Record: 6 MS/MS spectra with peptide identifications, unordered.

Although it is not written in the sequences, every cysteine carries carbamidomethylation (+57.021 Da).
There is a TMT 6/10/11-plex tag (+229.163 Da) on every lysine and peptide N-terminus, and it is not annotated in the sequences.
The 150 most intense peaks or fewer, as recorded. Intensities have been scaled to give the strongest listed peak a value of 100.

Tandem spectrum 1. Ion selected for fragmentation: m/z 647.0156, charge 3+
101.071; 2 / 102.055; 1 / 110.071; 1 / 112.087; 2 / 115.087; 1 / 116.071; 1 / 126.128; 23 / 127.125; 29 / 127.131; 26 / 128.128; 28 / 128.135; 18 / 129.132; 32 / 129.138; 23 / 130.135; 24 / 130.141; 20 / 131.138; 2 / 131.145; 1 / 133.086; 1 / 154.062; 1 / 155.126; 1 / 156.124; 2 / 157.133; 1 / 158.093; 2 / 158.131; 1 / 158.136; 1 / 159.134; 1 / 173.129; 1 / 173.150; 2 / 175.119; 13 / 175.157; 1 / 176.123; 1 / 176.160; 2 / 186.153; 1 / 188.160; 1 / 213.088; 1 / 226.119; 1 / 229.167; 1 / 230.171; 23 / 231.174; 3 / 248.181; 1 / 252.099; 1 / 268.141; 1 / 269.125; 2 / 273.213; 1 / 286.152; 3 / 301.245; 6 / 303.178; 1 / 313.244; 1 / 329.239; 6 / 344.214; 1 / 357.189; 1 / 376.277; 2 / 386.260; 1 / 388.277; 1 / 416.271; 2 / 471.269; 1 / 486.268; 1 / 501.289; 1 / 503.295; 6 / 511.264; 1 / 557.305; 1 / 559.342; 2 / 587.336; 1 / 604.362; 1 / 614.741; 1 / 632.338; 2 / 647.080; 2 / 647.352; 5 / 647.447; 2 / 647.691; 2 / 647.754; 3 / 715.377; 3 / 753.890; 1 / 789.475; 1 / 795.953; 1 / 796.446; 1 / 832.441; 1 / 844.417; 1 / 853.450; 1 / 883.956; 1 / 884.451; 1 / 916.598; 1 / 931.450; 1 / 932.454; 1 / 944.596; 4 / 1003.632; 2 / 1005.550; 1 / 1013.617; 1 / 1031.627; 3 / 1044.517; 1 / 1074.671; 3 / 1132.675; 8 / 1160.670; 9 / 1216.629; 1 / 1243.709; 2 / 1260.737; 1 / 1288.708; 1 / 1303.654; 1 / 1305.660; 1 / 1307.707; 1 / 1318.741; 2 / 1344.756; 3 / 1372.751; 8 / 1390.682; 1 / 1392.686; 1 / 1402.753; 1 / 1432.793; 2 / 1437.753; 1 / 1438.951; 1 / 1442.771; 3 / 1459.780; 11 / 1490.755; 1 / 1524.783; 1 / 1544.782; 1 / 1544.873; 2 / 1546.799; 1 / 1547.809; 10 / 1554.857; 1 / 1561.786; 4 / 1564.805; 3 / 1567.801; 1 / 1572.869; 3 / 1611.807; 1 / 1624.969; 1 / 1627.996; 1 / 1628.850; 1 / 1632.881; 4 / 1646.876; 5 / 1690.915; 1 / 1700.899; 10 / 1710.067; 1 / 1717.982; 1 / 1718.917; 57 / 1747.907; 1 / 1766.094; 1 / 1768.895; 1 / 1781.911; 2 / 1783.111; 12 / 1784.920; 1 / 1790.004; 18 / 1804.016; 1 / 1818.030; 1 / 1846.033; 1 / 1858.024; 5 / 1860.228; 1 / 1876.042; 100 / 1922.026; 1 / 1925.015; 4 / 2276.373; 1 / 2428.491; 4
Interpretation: VSGNKSEM(ox)ESLQR (prob. 0.90)
Labelled peaks: 101.071 = immonium Q | 102.055 = immonium E | 112.087 = immonium R-NH3 | 126.128 = reporter ion | 127.125 = reporter ion | 127.131 = reporter ion | 128.128 = reporter ion | 128.135 = reporter ion | 129.132 = reporter ion | 129.138 = reporter ion | 130.135 = reporter ion | 130.141 = reporter ion | 131.138 = reporter ion | 131.145 = reporter ion | 158.093 = y1-NH3 | 175.119 = y1 | 176.123 = y1 M+1 | 230.171 = tag ion | 231.174 = tag ion M+1 | 286.152 = y2-NH3 | 301.245 = a1 | 303.178 = y2 | 329.239 = b1 | 388.277 = a2 | 416.271 = b2 | 486.268 = y4-NH3 | 503.295 = y4 | 559.342 = a4 | 587.336 = b4 | 632.338 = y5 | 715.377 = y6-CH4SO | 844.417 = y7-CH4SO | 916.598 = a5 | 931.450 = y8-CH4SO | 944.596 = b5 | 1003.632 = a6 | 1013.617 = b6-H2O | 1031.627 = b6 | 1132.675 = a7 | 1160.670 = b7 | 1243.709 = b8-CH4SO | 1288.708 = y9-CH4SO | 1307.707 = b8 | 1372.751 = b9-CH4SO | 1402.753 = y10-CH4SO | 1459.780 = y11-CH4SO | 1546.799 = y12-CH4SO | 1572.869 = b11-CH4SO | 1747.907 = b12-NH3

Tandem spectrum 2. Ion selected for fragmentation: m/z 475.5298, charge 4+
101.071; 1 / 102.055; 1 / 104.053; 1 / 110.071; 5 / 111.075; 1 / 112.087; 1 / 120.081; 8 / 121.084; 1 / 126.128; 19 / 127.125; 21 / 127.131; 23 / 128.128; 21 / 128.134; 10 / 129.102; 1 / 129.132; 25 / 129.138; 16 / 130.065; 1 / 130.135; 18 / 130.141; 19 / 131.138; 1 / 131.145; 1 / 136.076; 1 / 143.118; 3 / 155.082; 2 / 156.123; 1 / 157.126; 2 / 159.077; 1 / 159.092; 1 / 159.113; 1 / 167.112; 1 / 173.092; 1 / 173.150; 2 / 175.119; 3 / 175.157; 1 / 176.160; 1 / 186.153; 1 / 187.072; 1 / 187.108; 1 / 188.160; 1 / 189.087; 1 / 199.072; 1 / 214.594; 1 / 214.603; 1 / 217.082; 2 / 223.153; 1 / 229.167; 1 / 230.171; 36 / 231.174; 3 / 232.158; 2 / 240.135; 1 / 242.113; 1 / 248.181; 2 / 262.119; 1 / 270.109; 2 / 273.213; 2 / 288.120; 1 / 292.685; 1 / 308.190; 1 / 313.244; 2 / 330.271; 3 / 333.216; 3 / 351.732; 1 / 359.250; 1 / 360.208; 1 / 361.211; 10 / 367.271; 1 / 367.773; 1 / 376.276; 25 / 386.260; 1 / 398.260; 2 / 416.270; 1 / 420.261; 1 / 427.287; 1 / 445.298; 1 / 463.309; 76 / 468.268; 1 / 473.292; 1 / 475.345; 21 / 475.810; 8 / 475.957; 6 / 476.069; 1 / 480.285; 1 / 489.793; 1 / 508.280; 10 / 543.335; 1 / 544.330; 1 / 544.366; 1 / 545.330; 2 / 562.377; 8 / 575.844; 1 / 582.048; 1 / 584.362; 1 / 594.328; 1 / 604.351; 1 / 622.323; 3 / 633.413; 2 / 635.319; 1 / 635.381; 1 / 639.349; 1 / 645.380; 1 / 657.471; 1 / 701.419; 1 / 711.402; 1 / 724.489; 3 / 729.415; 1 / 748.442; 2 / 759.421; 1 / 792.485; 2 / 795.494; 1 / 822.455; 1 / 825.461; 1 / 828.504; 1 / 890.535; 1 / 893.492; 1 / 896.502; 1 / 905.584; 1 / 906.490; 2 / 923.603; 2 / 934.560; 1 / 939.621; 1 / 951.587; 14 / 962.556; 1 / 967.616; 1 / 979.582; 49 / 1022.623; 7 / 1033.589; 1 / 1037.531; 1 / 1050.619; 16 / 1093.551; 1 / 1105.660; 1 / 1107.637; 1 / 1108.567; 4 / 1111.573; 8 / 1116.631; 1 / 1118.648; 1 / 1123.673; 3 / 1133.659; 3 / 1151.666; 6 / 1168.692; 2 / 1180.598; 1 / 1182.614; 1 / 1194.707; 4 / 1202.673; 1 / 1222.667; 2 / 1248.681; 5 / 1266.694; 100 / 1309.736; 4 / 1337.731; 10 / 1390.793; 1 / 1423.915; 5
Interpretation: MFNKATDAVSK (prob. 0.99)
Labelled peaks: 104.053 = immonium M | 120.081 = immonium F | 121.084 = immonium F M+1 | 126.128 = reporter ion | 127.125 = reporter ion | 127.131 = reporter ion | 128.128 = reporter ion | 128.134 = reporter ion | 129.132 = reporter ion | 129.138 = reporter ion | 130.135 = reporter ion | 130.141 = reporter ion | 131.138 = reporter ion | 131.145 = reporter ion | 155.082 = int. AT-H2O | 159.077 = int. DA-CO | 159.113 = int. VS-CO | 173.092 = int. AT | 187.072 = int. DA | 187.108 = int. VS | 189.087 = int. TD-CO | 199.072 = int. TD-H2O | 217.082 = int. TD | 223.153 = y2-H2O++ | 230.171 = tag ion | 231.174 = tag ion M+1 | 232.158 = y2++ | 262.119 = int. FN | 270.109 = int. ATD-H2O | 288.120 = int. ATD | 333.216 = a1 | 359.250 = y1-NH3 | 361.211 = b1 | 376.276 = y1 | 445.298 = y2-H2O | 463.309 = y2 | 480.285 = a2 | 508.280 = b2 | 544.366 = y3-H2O | 562.377 = y3 | 594.328 = a3 | 622.323 = b3 | 633.413 = y4 | 645.380 = int. KATD | 748.442 = y5 | 951.587 = a4 | 962.556 = b4-NH3 | 979.582 = b4 | 1022.623 = a5 | 1033.589 = b5-NH3 | 1050.619 = b5 | 1123.673 = a6 | 1133.659 = b6-H2O | 1151.666 = b6 | 1248.681 = b7-H2O | 1266.694 = b7 | 1309.736 = a8 | 1337.731 = b8

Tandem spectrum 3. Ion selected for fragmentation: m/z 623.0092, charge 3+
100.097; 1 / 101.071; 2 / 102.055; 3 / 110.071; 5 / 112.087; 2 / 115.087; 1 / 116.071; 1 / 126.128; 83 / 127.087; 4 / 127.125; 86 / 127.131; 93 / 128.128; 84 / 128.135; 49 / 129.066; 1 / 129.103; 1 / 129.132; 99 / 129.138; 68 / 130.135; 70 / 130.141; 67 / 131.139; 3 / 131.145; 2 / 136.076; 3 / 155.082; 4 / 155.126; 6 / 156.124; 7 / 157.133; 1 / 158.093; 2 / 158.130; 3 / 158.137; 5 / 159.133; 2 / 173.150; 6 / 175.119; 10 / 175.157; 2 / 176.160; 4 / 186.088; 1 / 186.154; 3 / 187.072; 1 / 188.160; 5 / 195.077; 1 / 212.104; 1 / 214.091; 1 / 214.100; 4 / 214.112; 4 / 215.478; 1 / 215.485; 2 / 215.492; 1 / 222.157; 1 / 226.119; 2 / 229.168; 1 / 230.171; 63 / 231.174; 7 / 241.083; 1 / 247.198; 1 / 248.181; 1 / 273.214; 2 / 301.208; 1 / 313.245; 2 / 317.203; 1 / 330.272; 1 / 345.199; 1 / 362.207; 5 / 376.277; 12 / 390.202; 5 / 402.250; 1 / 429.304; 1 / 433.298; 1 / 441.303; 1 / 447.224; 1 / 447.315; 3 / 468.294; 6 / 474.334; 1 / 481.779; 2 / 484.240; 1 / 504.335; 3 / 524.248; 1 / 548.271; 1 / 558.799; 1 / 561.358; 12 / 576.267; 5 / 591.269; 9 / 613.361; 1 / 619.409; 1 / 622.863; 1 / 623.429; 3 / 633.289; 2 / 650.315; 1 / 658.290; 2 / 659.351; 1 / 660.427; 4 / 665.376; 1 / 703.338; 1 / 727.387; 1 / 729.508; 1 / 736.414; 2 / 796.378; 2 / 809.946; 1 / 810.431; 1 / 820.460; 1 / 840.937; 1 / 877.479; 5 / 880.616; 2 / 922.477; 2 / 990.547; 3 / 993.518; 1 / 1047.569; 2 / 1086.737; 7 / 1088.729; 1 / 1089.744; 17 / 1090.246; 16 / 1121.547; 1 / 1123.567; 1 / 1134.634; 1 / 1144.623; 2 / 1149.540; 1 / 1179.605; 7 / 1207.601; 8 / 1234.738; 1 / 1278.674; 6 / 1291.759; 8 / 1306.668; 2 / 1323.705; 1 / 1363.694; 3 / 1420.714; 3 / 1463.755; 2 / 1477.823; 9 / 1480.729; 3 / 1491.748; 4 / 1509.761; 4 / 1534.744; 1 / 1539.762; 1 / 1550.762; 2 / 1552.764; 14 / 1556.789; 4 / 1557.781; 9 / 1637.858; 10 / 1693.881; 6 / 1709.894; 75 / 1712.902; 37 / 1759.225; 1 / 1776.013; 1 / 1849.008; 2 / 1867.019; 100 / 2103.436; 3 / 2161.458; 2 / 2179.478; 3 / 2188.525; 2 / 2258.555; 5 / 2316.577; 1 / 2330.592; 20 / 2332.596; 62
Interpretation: CGEGKGCVGGAK (prob. 0.90)
Labelled peaks: 102.055 = immonium E | 126.128 = reporter ion | 127.125 = reporter ion | 127.131 = reporter ion | 128.128 = reporter ion | 128.135 = reporter ion | 129.132 = reporter ion | 129.138 = reporter ion | 130.135 = reporter ion | 130.141 = reporter ion | 131.139 = reporter ion | 131.145 = reporter ion | 230.171 = tag ion | 231.174 = tag ion M+1 | 362.207 = a1 | 376.277 = y1 | 390.202 = b1 | 429.304 = y2-H2O | 447.224 = b2 | 447.315 = y2 | 504.335 = y3 | 548.271 = a3 | 561.358 = y4 | 576.267 = b3 | 633.289 = b4 | 660.427 = y5 | 820.460 = y6 | 877.479 = y7 | 990.547 = b5 | 1047.569 = b6 | 1179.605 = a7 | 1207.601 = b7 | 1234.738 = y8 | 1278.674 = a8 | 1291.759 = y9 | 1306.668 = b8 | 1363.694 = b9 | 1420.714 = b10 | 1463.755 = a11 | 1477.823 = y11 | 1491.748 = b11 | 1867.019 = parent

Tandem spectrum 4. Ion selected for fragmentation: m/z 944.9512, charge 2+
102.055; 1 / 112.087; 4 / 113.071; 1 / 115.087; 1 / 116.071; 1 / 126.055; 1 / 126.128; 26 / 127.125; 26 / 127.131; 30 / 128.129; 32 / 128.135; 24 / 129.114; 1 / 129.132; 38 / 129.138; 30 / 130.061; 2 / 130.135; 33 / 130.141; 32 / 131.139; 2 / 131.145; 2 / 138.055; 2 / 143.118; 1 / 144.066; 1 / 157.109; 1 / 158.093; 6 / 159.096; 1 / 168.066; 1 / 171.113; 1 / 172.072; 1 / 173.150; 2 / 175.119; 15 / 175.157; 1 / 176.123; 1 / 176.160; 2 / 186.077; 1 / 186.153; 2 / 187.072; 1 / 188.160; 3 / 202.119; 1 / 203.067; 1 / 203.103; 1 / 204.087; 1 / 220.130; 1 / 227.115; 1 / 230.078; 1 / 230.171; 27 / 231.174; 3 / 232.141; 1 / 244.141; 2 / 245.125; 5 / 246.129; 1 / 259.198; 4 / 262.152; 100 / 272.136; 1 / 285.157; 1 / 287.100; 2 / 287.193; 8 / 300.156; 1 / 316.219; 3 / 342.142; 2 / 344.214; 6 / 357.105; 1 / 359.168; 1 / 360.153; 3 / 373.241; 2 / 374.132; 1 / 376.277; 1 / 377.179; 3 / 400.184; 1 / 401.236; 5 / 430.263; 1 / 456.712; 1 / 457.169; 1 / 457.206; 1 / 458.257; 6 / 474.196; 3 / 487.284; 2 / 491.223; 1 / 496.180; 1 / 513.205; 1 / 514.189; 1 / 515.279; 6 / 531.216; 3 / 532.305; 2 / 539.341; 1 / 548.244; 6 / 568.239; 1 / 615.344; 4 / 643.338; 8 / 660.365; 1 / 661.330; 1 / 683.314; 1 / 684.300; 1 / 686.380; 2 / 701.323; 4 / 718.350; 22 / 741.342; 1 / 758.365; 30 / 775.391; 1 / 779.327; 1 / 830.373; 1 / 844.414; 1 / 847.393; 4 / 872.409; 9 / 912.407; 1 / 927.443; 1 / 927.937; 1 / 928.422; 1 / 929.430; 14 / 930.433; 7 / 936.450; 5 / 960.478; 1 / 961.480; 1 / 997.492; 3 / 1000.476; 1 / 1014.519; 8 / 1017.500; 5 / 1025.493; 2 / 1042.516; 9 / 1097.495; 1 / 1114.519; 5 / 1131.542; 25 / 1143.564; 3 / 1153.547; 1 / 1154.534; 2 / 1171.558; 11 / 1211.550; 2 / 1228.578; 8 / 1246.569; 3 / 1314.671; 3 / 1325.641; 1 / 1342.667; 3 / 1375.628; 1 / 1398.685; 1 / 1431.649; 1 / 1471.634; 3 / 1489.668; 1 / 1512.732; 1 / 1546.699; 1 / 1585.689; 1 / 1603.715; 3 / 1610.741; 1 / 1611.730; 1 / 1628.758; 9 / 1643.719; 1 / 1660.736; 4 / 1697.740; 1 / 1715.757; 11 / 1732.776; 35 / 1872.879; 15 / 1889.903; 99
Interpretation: GGGGGQDNGLEGLGNDSR (prob. 0.99)
Labelled peaks: 102.055 = immonium E | 112.087 = immonium R-NH3 | 126.128 = reporter ion | 127.125 = reporter ion | 127.131 = reporter ion | 128.129 = reporter ion | 128.135 = reporter ion | 129.114 = immonium R | 129.132 = reporter ion | 129.138 = reporter ion | 130.135 = reporter ion | 130.141 = reporter ion | 131.139 = reporter ion | 131.145 = reporter ion | 143.118 = int. GL-CO | 157.109 = y1-H2O | 158.093 = y1-NH3 | 159.096 = y1-NH3 M+1 | 171.113 = int. GL | 172.072 = int. NG | 175.119 = y1 | 176.123 = y1 M+1 | 187.072 = int. EG | 203.067 = int. DS | 230.078 = int. DN | 230.171 = tag ion | 231.174 = tag ion M+1 | 244.141 = y2-H2O | 245.125 = y2-NH3 | 246.129 = y2-NH3 M+1 | 259.198 = a1 | 262.152 = y2 | 285.157 = int. NGL | 287.100 = int. DNG | 287.193 = b1 | 300.156 = int. GLE | 316.219 = a2 | 344.214 = b2 | 359.168 = y3-H2O | 360.153 = y3-NH3 | 373.241 = a3 | 374.132 = int. GNDS | 377.179 = y3 | 400.184 = int. DNGL | 401.236 = b3 | 430.263 = a4 | 458.257 = b4 | 474.196 = y4-NH3 | 487.284 = a5 | 491.223 = y4 | 515.279 = b5 | 531.216 = y5-NH3 | 548.244 = y5 | 615.344 = a6 | 643.338 = b6 | 661.330 = y6 | 701.323 = y7-NH3 | 718.350 = y7 | 741.342 = b7-NH3 | 758.365 = b7 | 830.373 = y8-NH3 | 844.414 = a8 | 847.393 = y8 | 872.409 = b8 | 912.407 = b9-NH3 | 929.430 = b9 | 930.433 = b9 M+1 | 960.478 = y9 | 1000.476 = y10-NH3 | 1014.519 = a10 | 1017.500 = y10 | 1025.493 = b10-NH3 | 1042.516 = b10 | 1114.519 = y11-NH3 | 1131.542 = y11 | 1143.564 = a11 | 1153.547 = b11-H2O | 1154.534 = b11-NH3 | 1171.558 = b11 | 1211.550 = b12-NH3 | 1228.578 = b12 | 1246.569 = y12 | 1398.685 = b14 | 1431.649 = y14 | 1471.634 = y15-NH3 | 1512.732 = b15 | 1585.689 = y17-NH3 | 1610.741 = b16-NH3

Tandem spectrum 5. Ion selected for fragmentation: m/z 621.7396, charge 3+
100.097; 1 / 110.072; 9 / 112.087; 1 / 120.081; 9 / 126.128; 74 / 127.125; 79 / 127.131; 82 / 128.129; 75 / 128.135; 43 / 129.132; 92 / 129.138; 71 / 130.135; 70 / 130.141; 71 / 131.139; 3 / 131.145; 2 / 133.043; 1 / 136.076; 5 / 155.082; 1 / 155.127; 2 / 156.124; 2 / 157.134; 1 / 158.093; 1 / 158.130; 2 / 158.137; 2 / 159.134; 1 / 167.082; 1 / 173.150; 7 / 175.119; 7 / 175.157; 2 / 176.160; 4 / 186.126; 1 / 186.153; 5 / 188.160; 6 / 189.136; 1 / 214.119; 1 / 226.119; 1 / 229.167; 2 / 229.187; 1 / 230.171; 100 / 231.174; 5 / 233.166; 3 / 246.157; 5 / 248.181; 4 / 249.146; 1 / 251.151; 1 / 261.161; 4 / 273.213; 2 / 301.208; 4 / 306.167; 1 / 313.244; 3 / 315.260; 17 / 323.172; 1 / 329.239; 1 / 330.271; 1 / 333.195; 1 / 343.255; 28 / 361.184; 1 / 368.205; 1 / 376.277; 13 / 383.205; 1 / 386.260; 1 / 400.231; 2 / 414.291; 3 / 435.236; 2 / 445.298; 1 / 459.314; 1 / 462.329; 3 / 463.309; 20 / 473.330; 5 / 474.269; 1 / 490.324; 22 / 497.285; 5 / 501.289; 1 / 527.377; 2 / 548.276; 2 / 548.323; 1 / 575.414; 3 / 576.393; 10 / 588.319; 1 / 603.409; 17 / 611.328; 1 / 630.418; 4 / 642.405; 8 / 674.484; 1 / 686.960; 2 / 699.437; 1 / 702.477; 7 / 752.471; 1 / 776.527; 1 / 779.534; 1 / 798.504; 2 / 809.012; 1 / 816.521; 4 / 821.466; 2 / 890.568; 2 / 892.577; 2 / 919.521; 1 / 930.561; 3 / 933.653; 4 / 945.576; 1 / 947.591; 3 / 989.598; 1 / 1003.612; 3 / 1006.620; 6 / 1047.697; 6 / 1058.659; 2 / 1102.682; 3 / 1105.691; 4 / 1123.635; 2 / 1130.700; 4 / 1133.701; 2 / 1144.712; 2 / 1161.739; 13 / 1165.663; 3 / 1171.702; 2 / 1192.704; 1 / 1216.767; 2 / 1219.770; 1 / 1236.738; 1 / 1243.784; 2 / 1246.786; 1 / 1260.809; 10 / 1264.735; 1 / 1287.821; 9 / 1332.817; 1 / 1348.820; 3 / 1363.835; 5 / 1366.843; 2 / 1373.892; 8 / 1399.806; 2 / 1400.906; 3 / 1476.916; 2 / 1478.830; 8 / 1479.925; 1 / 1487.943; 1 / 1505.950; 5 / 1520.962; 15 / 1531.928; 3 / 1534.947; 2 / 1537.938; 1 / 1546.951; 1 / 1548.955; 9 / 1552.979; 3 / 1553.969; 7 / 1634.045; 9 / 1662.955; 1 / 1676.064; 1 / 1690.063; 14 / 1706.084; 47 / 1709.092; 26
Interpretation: LFLVNNKISK (prob. 0.99)
Labelled peaks: 120.081 = immonium F | 126.128 = reporter ion | 127.125 = reporter ion | 127.131 = reporter ion | 128.129 = reporter ion | 128.135 = reporter ion | 129.132 = reporter ion | 129.138 = reporter ion | 130.135 = reporter ion | 130.141 = reporter ion | 131.139 = reporter ion | 131.145 = reporter ion | 230.171 = tag ion | 231.174 = tag ion M+1 | 315.260 = a1 | 343.255 = b1 | 376.277 = y1 | 445.298 = y2-H2O | 462.329 = a2 | 463.309 = y2 | 474.269 = int. FLVN | 490.324 = b2 | 575.414 = a3 | 576.393 = y3 | 603.409 = b3 | 674.484 = a4 | 699.437 = int. NNKI | 702.477 = b4 | 752.471 = y9-NH3++ | 798.504 = b5-H2O | 816.521 = b5 | 930.561 = b6 | 933.653 = y4 | 1047.697 = y5 | 1144.712 = y6-NH3 | 1161.739 = y6 | 1243.784 = y7-NH3 | 1260.809 = y7 | 1287.821 = b7 | 1373.892 = y8 | 1400.906 = b8 | 1487.943 = b9 | 1520.962 = y9

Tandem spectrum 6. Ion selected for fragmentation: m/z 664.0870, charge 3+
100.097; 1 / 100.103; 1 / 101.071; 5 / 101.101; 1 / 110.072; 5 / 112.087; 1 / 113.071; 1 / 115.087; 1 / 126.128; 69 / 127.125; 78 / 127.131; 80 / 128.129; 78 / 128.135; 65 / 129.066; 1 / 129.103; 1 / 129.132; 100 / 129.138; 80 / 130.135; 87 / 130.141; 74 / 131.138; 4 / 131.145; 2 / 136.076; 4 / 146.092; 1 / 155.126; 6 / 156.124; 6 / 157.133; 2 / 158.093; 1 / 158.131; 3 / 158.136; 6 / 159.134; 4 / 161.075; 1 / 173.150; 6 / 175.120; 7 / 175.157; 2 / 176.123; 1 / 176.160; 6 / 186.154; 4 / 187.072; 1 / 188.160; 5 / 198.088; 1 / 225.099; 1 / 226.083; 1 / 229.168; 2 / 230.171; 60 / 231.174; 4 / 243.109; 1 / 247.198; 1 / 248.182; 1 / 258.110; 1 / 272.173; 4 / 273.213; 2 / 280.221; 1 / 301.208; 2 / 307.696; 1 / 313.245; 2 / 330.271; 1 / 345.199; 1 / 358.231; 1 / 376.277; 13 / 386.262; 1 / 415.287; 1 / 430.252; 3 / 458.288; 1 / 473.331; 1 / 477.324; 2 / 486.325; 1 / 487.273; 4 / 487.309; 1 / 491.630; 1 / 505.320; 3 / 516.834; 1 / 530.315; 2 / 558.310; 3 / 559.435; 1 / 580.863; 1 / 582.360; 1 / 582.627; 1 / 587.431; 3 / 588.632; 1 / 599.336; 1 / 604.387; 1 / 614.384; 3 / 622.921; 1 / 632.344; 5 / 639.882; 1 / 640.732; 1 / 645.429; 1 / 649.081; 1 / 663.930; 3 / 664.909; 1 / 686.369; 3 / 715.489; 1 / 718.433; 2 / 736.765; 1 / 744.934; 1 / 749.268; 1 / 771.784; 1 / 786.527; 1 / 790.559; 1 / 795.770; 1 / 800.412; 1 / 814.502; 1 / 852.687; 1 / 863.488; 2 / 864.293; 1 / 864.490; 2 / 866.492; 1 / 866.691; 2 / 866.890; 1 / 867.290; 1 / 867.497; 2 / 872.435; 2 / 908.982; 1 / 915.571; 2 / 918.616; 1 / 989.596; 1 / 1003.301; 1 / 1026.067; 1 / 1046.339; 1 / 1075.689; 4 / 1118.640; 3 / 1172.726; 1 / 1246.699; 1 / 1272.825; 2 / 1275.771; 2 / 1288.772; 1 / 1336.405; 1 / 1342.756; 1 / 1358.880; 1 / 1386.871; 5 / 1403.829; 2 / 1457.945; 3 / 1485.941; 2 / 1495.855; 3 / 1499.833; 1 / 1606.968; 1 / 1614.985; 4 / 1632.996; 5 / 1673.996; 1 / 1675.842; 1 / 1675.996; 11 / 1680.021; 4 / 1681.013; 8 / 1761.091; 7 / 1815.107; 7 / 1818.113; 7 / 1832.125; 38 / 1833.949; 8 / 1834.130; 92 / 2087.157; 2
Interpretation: KQAEKNVEK (prob. 0.90)
Labelled peaks: 101.071 = immonium Q | 126.128 = reporter ion | 127.125 = reporter ion | 127.131 = reporter ion | 128.129 = reporter ion | 128.135 = reporter ion | 129.132 = reporter ion | 129.138 = reporter ion | 130.135 = reporter ion | 130.141 = reporter ion | 131.138 = reporter ion | 131.145 = reporter ion | 230.171 = tag ion | 231.174 = tag ion M+1 | 376.277 = y1 | 458.288 = b4++ | 487.309 = y2-H2O | 505.320 = y2 | 559.435 = a1 | 587.431 = b1 | 604.387 = y3 | 715.489 = b2 | 718.433 = y4 | 786.527 = b3 | 915.571 = b4 | 1075.689 = y5 | 1272.825 = b5 | 1275.771 = y7 | 1358.880 = a6 | 1386.871 = b6 | 1403.829 = y8 | 1457.945 = a7 | 1485.941 = b7 | 1614.985 = b8

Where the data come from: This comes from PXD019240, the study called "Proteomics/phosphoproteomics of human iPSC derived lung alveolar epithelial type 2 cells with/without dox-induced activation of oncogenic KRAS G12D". Taxonomy: Homo sapiens. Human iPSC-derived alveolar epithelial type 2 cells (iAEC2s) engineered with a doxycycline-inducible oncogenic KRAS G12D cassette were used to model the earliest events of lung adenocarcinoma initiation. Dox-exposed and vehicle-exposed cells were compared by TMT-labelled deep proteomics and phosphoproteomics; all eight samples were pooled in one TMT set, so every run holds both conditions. Proteins were digested with trypsin. Run on Q Exactive HF-X. Fragment peaks have been charge-reduced to 1+ wherever their charge could be determined.